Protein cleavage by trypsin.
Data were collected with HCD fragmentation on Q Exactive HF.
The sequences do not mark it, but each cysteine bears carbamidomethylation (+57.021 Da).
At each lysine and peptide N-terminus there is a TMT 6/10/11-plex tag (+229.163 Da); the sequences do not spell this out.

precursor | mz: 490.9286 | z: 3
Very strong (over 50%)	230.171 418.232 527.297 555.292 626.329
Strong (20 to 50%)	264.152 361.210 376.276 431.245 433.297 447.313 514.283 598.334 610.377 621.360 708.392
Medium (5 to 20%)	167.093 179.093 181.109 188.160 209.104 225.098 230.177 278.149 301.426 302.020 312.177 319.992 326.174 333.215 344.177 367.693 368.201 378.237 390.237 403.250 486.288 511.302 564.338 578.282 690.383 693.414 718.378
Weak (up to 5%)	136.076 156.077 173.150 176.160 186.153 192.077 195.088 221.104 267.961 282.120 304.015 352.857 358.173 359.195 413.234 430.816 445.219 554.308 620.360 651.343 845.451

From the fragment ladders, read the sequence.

Since the precursor at m/z 490.9286 has charge 3+, its neutral mass is 1469.764 Da.

Stepping through the y ions from the C-terminus, beginning from water plus a proton (19.018):
y1 376.276: +357.258 = K(+229.16)
y2 433.297: +57.021 = G
y3 564.338: +131.041 = M
y4 621.360: +57.022 = G
y5 708.392: +87.032 = S
y6 845.451: +137.059 = H
From the last y ion up to MH+: 625.32 = an unassigned stretch

b ladder, read from the N-terminal end, beginning with a proton (1.007):
b1 361.210: +360.203 = M with the terminal +229.16
b2 418.232: +57.022 = G
b3 555.292: +137.060 = H
b4 626.329: +71.037 = A

The sequence assigned to this spectrum is MGHAHSGMGK, and its computed mass is 1469.764 Da.

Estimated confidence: 99%
Assigned peaks: y1 376.276, y2 433.297, y3 564.338, y4 621.360, y5 708.392, y6 845.451, b1 361.210, b2 418.232, b3 555.292, b3++ 278.149, b4 626.329, y5-H2O 690.383, b7-H2O++ 445.219, a1 333.215, a2 390.237, a3 527.297, a4 598.334, int GH-CO 167.093, int HA-CO 181.109, int GH 195.088, int HA 209.104, int HS 225.098, int HSG 282.120, whole tag 230.171